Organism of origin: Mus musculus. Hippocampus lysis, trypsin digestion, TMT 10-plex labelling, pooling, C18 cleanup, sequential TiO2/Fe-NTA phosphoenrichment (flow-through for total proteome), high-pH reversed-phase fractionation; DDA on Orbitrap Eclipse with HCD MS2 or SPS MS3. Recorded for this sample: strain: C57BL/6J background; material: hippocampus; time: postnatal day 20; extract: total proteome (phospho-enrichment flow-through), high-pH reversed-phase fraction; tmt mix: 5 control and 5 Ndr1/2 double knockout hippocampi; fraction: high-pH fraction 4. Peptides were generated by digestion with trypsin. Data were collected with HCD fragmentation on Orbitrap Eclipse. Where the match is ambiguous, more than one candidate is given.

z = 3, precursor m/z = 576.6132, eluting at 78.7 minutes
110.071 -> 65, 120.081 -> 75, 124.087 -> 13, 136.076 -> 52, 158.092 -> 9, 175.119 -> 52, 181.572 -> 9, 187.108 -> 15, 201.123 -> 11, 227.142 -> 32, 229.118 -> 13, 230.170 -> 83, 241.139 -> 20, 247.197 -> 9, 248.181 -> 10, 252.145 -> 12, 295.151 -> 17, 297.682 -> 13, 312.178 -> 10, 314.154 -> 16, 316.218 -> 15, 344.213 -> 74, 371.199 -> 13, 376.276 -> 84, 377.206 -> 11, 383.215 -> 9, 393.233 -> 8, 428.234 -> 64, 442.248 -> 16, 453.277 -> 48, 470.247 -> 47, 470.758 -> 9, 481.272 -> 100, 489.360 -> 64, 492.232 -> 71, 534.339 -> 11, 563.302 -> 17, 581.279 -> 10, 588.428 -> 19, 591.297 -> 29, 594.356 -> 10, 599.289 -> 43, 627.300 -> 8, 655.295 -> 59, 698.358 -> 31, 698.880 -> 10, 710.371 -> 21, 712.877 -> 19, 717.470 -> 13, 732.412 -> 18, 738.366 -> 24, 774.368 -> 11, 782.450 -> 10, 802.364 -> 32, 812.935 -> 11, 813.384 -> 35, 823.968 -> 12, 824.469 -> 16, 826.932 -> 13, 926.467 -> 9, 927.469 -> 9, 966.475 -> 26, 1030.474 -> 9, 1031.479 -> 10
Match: [TMT6plex]-M[Oxidation]DYFLDVESAHR (secure)
Formula: C73[13C]4H115N18[15N]O24S; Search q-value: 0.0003; Organism: Mus musculus; Precursor neutral mass: 1726.818 Da; Stretches of unproven order: none
Ion assignments: y1 +R = 175.12, y2 +H = 312.18, y3 +A = 383.22, y4 +S = 470.25, y5 +E = 599.29, y6 +V = 698.36, y7 +D = 813.38, y8 +L = 926.47, b1 +[TMT6plex]-M[Oxidation] = 377.21, b2 +D = 492.23, b3 +Y = 655.30, b4 +F = 802.36, b6 +LD = 1030.47, y1-NH3 = 158.09, y2-NH3 = 295.15, y5-H2O = 581.28, b2-CH4SO = 428.23, b3-CH4SO = 591.30, b4-CH4SO = 738.37, b6-CH4SO = 966.48, a3 = 627.30, a4 = 774.37, imm H = 110.07, imm F = 120.08, imm Y = 136.08, whole tag = 230.17, y8 isotope = 927.47, b6 isotope = 1031.48